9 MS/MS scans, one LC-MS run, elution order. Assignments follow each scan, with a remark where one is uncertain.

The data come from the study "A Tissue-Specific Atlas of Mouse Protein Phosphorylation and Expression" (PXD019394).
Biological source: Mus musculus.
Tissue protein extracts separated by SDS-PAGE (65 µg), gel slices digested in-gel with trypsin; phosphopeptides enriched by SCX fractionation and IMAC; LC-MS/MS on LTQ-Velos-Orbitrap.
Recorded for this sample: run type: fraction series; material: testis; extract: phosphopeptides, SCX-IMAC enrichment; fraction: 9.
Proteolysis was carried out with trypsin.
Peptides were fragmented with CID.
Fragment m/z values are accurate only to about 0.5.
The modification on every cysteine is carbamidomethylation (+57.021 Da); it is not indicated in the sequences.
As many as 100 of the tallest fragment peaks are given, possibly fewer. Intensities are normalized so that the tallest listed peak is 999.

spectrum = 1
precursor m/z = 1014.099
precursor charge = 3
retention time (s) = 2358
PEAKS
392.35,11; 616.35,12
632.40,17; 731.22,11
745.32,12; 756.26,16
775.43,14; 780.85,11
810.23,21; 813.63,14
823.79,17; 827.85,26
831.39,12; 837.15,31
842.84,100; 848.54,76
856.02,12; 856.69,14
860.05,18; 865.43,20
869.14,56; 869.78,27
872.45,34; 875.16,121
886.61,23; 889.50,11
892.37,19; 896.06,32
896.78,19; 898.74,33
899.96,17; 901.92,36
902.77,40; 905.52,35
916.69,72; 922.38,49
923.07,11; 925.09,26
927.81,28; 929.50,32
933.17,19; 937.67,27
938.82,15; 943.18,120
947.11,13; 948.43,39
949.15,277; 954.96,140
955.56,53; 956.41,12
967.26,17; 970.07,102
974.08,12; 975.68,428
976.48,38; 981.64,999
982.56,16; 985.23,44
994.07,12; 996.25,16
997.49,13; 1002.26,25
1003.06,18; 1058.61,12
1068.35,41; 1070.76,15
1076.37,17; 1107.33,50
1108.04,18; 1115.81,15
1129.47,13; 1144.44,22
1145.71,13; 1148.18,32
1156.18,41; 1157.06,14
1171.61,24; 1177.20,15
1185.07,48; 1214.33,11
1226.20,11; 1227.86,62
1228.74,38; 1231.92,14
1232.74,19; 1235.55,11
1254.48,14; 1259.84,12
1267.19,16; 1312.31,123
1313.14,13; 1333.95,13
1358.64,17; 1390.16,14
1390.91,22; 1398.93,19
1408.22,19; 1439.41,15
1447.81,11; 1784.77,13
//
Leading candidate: SYS(ph)PASGPPFS(ph)PRHT(ph)PTKNNSVVNMK (tentative) or S(ph)YSPASGPPFS(ph)PRHT(ph)PTKNNSVVNMK (tentative)
The site of the modification is ambiguous.
Measured neutral mass: 3039.275 Da
Annotation (best match): y22^3 = 842.84; y23^3 = 875.16; y15^2 = 901.92; b17-H3PO4^2 = 955.56; p-H3PO4^3 = 981.64; b18^2 = 1068.35; y19^2 = 1156.18; y23^2 = 1312.31

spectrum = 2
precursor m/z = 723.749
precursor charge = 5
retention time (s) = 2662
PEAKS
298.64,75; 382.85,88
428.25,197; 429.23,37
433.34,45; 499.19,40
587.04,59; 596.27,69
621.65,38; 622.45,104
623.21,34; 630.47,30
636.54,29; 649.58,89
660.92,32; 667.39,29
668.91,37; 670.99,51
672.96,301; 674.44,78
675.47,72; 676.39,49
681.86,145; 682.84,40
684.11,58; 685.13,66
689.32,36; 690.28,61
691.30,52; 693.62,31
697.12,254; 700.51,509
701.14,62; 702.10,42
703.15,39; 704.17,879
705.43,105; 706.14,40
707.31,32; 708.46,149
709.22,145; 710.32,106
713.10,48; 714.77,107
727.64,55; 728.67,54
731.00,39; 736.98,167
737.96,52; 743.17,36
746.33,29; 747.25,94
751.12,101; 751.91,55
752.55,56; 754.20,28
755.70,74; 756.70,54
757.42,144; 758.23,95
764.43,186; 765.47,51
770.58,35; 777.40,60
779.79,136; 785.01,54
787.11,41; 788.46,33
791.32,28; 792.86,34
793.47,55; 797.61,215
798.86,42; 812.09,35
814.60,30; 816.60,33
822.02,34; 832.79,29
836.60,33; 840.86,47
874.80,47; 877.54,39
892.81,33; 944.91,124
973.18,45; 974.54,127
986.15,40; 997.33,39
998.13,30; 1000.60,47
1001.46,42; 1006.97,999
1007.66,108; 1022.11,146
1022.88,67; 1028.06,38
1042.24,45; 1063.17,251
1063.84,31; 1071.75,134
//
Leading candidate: SS(ph)PQLDPLRKS(ph)PTM(ox)EQAVQTASAHLPAPAPVGR isolated at M+1 (tentative) or S(ph)SPQLDPLRKS(ph)PTM(ox)EQAVQTASAHLPAPAPVGR isolated at M+1 (speculative) or S(ph)S(ph)PQLDPLRKSPTM(ox)EQAVQTASAHLPAPAPVGR isolated at M+1 (speculative) or SS(ph)PQLDPLRKSPT(ph)M(ox)EQAVQTASAHLPAPAPVGR isolated at M+1 (speculative)
The site of the modification is ambiguous.
Measured neutral mass: 3613.709 Da (M+1 peak)
Annotation (best match): y8^2 = 382.85; y4 = 428.25; y4 isotope = 429.23; y6 = 596.27; y13^2 = 622.45; y7 = 667.39; y14^2 = 672.96; b17^3 = 681.86; p-H3PO4^5 = 704.17; b18^3 = 714.77; y15^2 = 736.98; b19^3 = 757.42; y8 = 764.43; y8 isotope = 765.47; y9 = 877.54; b17-H3PO4^2 = 973.18; b27^3 = 1006.97; b17^2 = 1022.11; b18^2 = 1071.75

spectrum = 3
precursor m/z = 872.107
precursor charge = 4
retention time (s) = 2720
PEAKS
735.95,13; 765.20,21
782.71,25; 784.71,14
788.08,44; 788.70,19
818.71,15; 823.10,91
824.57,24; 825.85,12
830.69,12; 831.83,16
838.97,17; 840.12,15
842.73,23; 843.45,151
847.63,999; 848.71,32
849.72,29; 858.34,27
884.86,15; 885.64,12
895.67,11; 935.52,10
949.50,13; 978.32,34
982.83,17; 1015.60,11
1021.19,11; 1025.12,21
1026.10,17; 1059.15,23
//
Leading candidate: M(ox)YLEDDELS(ph)NS(ph)NEAEVEEAEEREHLLSK isolated at M+1 (tentative) or M(ox)YLEDDELS(ph)NSNEAEVEEAEEREHLLS(ph)K isolated at M+1 (speculative) or M(ox)YLEDDELSNS(ph)NEAEVEEAEEREHLLS(ph)K isolated at M+1 (speculative)
The site of the modification is ambiguous.
Measured neutral mass: 3484.399 Da (M+1 peak)
Annotation (best match): p-H3PO4^4 = 847.63

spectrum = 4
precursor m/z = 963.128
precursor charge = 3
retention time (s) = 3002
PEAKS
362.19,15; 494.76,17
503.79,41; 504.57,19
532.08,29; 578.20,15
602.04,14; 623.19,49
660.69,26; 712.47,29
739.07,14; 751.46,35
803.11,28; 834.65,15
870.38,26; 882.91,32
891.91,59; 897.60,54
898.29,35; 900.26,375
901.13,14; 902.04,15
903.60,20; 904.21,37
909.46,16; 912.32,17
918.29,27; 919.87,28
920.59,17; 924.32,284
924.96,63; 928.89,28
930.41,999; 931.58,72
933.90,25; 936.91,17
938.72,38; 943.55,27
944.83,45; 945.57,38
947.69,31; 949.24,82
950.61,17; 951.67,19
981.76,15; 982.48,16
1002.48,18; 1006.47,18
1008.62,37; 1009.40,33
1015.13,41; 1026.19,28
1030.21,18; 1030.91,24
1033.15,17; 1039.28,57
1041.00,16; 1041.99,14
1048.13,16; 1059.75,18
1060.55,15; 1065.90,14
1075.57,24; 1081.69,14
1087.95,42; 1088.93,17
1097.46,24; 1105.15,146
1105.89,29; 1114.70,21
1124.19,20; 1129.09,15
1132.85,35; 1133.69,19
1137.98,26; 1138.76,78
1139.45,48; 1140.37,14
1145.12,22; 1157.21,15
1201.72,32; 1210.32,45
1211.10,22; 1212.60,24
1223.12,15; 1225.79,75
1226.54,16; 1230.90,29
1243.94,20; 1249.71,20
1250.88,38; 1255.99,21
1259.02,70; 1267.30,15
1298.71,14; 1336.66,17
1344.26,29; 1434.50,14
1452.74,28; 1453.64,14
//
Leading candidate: AKGLNLDGTPALSTLGGFS(ph)PASKPSS(ph)PR isolated at M+1 (fair) or AKGLNLDGTPALSTLGGFS(ph)PASKPS(ph)SPR isolated at M+1 (speculative)
The site of the modification is ambiguous.
Measured neutral mass: 2886.362 Da (M+1 peak)
Annotation (best match): y5 = 623.19; b7 = 712.47; b9 = 870.38; b19-H3PO4^2 = 891.91; y17^2 = 924.96; p-H3PO4^3 = 930.41; b10-H2O = 949.24; y10-H3PO4 = 1075.57; y21^2 = 1087.95; y24-H3PO4^2 = 1210.32; y26^2 = 1344.26; b15 = 1452.74; b15 isotope = 1453.64

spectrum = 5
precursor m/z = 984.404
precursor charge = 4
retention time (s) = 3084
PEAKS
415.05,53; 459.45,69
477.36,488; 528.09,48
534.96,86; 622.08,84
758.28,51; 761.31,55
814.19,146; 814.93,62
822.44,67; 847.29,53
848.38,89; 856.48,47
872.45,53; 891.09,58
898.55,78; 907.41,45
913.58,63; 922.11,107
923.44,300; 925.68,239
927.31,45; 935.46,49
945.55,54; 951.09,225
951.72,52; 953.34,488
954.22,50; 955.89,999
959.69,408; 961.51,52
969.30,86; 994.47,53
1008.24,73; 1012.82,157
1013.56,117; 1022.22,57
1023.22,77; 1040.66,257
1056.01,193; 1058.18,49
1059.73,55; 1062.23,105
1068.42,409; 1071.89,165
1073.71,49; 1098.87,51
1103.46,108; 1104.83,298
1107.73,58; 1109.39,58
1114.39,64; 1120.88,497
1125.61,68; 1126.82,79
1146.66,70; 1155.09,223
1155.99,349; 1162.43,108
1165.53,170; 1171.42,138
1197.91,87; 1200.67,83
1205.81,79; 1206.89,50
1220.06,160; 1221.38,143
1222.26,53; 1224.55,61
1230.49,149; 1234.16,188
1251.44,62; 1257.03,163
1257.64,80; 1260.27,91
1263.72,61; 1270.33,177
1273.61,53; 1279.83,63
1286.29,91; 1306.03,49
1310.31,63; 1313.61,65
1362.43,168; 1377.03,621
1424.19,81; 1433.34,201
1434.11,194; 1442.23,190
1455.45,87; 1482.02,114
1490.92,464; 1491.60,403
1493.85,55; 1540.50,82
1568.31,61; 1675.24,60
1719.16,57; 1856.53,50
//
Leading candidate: HSLEAGYICDAES(ph)DLDERVS(ph)DDDLDPSFTVSTSK isolated at M+1 (tentative) or HS(ph)LEAGYICDAESDLDERVS(ph)DDDLDPSFTVSTSK isolated at M+1 (tentative) or HSLEAGY(ph)ICDAESDLDERVS(ph)DDDLDPSFTVSTSK isolated at M+1 (speculative)
The site of the modification is ambiguous.
Measured neutral mass: 3933.587 Da (M+1 peak)
Annotation (best match): y9^2 = 477.36; y10^2 = 534.96; b7 = 758.28; b14^2 = 814.93; b15-H3PO4^2 = 822.44; y8 = 856.48; y9-H2O = 935.46; y9 = 953.34; y9 isotope = 954.22; p-H3PO4^4 = 959.69; b9-H2O = 1013.56; b27^3 = 1056.01; y10 = 1068.42; b19-H3PO4^2 or b18^2 = 1071.89; y20-H3PO4^2 or b28^3 = 1104.83; b19^2 = 1120.88; b10 = 1146.66; b31^3 = 1200.67; b23^2 = 1377.03; b25-H3PO4^2 = 1442.23; b25-H2O^2 = 1482.02; b25^2 or b26-H3PO4^2 = 1490.92; b16 = 1856.53

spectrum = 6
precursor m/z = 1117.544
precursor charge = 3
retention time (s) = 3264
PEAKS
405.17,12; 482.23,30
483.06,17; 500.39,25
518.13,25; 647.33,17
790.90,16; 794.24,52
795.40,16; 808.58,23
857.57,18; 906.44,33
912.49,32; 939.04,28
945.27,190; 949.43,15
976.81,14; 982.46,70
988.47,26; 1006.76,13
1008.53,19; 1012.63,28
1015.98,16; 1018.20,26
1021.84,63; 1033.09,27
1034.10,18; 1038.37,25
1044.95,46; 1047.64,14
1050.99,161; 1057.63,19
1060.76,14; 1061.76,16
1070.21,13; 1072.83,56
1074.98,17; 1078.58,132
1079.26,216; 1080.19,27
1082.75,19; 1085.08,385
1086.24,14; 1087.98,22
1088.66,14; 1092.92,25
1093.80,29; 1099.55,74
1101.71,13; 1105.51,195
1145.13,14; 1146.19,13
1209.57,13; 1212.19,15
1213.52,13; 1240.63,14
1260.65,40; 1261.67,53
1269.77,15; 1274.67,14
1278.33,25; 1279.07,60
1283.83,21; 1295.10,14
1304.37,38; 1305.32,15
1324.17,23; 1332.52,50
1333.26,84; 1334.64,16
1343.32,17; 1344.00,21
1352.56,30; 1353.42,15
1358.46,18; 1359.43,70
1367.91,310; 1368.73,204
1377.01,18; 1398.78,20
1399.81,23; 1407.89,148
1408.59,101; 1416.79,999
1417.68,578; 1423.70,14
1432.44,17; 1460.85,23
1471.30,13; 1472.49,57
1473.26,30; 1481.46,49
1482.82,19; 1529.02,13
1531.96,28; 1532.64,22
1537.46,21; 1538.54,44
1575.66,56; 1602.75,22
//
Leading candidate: LSSTEPAGSTESEMTKSS(ph)PLKITLFLEEEK isolated at M+1 (tentative) or LSSTEPAGSTESEMTKSSPLKIT(ph)LFLEEEK isolated at M+1 (speculative) or LSSTEPAGSTESEMTKS(ph)SPLKITLFLEEEK isolated at M+1 (speculative)
The site of the modification is ambiguous.
Measured neutral mass: 3349.610 Da (M+1 peak)
Annotation (best match): b5 = 518.13; y14-H3PO4^2 = 808.58; b19-H3PO4^2 or y25^3 = 945.27; b20^2 = 1050.99; y21^2 = 1260.65; y23-H3PO4^2 = 1283.83; y22^2 = 1304.37; y25-H3PO4^2 or y24^2 = 1367.91; y25-H2O^2 or b14 = 1407.89; b26^2 = 1408.59; y25^2 = 1416.79; y26^2 = 1481.46; y27^2 = 1531.96

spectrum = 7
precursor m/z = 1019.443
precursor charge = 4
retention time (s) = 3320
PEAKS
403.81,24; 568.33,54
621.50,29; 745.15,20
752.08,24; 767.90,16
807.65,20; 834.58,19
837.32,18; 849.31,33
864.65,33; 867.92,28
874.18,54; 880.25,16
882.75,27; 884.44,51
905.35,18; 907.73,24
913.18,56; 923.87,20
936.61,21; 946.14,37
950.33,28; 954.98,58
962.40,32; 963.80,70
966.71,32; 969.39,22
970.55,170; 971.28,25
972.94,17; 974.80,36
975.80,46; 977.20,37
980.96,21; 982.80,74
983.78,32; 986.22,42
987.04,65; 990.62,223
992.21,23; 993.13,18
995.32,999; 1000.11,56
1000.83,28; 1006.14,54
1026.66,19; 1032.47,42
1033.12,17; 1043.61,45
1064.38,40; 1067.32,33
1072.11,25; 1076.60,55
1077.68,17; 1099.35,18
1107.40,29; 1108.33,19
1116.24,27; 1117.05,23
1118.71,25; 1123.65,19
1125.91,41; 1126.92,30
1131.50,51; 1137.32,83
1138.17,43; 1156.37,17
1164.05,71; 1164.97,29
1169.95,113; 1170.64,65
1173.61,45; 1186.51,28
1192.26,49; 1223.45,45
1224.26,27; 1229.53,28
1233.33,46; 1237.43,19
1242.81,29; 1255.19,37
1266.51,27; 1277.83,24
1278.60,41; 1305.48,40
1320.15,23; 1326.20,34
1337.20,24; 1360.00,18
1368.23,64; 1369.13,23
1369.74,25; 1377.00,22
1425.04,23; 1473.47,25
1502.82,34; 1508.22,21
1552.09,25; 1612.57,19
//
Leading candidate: YKIYPLALS(ph)PIYEDDSSQEDVLS(ph)SEVS(ph)PGHHGSSK (speculative) or YKIYPLALS(ph)PIYEDDSSQEDVLSS(ph)EVS(ph)PGHHGSSK (speculative) or YKIYPLALS(ph)PIYEDDSS(ph)QEDVLSSEVS(ph)PGHHGSSK (speculative) or YKIYPLALS(ph)PIYEDDSSQEDVLSSEVS(ph)PGHHGSS(ph)K (speculative)
The site of the modification is ambiguous.
Measured neutral mass: 4073.743 Da
Annotation (best match): b4 = 568.33; b11-H3PO4^2 = 621.50; b17-H3PO4^2 = 969.39; p-H3PO4^4 = 995.32; y20^2 = 1107.40; y31-H3PO4^3 or y30^3 = 1137.32; y31^3 = 1169.95; y22-H3PO4^2 = 1173.61; y27-H3PO4^2 = 1508.22

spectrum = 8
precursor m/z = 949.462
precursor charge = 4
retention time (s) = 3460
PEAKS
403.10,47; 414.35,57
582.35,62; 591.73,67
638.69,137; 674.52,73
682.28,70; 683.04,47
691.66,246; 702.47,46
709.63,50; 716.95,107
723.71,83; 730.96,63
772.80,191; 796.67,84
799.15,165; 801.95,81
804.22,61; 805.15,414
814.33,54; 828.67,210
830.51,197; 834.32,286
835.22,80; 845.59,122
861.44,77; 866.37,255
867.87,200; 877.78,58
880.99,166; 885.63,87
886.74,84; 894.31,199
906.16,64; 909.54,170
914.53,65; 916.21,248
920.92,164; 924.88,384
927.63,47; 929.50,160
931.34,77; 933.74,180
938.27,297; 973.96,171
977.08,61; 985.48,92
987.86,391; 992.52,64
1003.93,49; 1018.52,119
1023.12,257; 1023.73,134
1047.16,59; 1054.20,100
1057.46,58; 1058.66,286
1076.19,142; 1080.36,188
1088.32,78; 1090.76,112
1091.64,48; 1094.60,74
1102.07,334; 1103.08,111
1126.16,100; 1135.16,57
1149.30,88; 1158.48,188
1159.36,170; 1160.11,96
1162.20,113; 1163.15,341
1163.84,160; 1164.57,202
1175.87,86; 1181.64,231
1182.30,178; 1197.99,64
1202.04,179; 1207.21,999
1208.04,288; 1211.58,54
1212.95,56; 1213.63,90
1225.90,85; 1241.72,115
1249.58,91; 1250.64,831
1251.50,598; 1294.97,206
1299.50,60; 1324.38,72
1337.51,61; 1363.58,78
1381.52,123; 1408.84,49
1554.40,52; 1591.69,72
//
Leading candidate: LPTPQLSLEDSISPLSAAVSQDIQGSRCS(ph)EDERK isolated at M+1 (tentative) or LPTPQLSLEDSISPLSAAVSQDIQGS(ph)RCSEDERK isolated at M+1 (speculative)
The site of the modification is ambiguous.
Measured neutral mass: 3793.819 Da (M+1 peak)
Annotation (best match): y3-H2O = 414.35; y21^3 = 805.15; y13^2 = 830.51; y22^3 = 834.32; y14-H3PO4^2 = 845.59; p-H3PO4^4 = 924.88; y17-H3PO4^2 = 973.96; y16^2 = 987.86; y17^2 = 1023.12; y18^2 = 1058.66; b10 = 1094.60; y19^2 = 1102.07; y20^2 = 1158.48; b11-NH3 = 1164.57; b11 = 1181.64; b23^2 = 1182.30; y21^2 = 1207.21; y22-H2O^2 = 1241.72; y22^2 = 1250.64; b15 = 1591.69

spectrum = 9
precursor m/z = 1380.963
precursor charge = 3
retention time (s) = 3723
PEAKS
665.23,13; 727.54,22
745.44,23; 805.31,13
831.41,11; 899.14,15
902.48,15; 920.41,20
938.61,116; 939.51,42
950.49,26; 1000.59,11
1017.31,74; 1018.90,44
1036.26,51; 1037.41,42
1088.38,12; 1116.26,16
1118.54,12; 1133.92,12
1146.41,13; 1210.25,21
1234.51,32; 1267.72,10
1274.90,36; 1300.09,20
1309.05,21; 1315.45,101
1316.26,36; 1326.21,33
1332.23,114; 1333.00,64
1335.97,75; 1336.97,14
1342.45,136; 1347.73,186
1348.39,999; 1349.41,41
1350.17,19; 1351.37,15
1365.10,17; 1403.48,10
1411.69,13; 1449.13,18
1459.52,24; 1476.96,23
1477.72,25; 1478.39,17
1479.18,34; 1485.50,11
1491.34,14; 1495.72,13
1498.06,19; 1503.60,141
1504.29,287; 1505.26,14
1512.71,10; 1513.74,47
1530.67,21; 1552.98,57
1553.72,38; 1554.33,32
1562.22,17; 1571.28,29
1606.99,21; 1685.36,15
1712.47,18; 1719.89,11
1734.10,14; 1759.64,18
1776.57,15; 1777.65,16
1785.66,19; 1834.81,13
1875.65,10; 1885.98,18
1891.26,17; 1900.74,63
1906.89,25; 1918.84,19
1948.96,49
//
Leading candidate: KDQAQFLADEEAMPALFSALSVSSTERT(ph)PPSS(ph)SEQPK isolated at M+1 (speculative) or KDQAQFLADEEAMPALFSALSVSSTERT(ph)PPS(ph)SSEQPK isolated at M+1 (speculative) or KDQAQFLADEEAMPALFSALSVS(ph)STERTPPSS(ph)SEQPK isolated at M+1 (speculative) or KDQAQFLADEEAMPALFSALSVSSTERT(ph)PPSSS(ph)EQPK isolated at M+1 (speculative)
The site of the modification is ambiguous.
Measured neutral mass: 4139.867 Da (M+1 peak)
Annotation (best match): y16^2 or y9-H3PO4 = 938.61; b9 = 1017.31; y9 = 1036.26; y9 isotope = 1037.41; y23-H3PO4^2 = 1234.51; p-H3PO4^3 = 1348.39; b13-H2O = 1459.52; b13 = 1477.72; b28-H3PO4^2 = 1503.60